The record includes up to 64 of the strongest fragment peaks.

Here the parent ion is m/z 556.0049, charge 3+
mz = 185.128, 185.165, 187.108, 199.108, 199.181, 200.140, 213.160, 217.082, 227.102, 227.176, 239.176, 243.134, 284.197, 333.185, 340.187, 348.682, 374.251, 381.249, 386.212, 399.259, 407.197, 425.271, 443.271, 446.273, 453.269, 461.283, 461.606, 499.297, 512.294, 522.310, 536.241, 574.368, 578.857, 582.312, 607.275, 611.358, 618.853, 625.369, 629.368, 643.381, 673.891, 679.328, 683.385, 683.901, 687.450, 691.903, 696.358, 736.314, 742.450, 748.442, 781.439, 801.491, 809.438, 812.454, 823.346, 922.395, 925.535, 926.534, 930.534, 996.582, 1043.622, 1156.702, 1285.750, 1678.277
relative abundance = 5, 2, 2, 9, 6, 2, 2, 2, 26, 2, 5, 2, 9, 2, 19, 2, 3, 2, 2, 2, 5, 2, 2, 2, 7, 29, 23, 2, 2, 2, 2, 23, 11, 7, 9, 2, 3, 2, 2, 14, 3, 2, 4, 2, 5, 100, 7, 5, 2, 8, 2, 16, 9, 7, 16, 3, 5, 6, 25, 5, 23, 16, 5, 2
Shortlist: {"GLLPQ[Deamidated]ILENLLSARK": "99%"}
PTMs: deamidation on Q5
Molecular formula: C75H132N20O22
Monoisotopic mass: 1664.9825 Da
Precursor mass error: +6.2 ppm
Cleavages seen: 11 of 14
Taxon: Homo sapiens
Stretches of unproven order: G1-L2, A13-K15
Ions assigned: PQ[Deamidated]-CO internal 199.108 | LL-CO internal 199.181 | PQ[Deamidated] internal 227.102 | LL internal 227.176 | Q[Deamidated]I internal 243.134 | b3 284.197 | LPQ[Deamidated] internal 340.187 | y3 374.251 | b4 381.249 | y4-H2O 443.271 | LLPQ[Deamidated] internal 453.269 | y4 461.283 | y12+++ 461.606 | y13+++ 499.297 | y9++ 522.310 | y5 574.368 | y10++ 578.857 | PQ[Deamidated]ILE internal 582.312 | y11++ 643.381 | y12-NH3++ 683.385 | y6 687.450 | y12++ 691.903 | PQ[Deamidated]ILEN internal 696.358 | y13++ 748.442 | y7 801.491 | y8 930.534 | y9 1043.622 | y10 1156.702 | y11 1285.750

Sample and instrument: The sample was sourced from Homo sapiens. Conditions of this sample: run type: fraction series; material: cell lysate tryptic digest; method: 2D SCX-RP UHPLC-MS/MS, long gradients; fraction: SCX 100 mM salt step. The protease here was trypsin. Note that fragmentation was by HCD.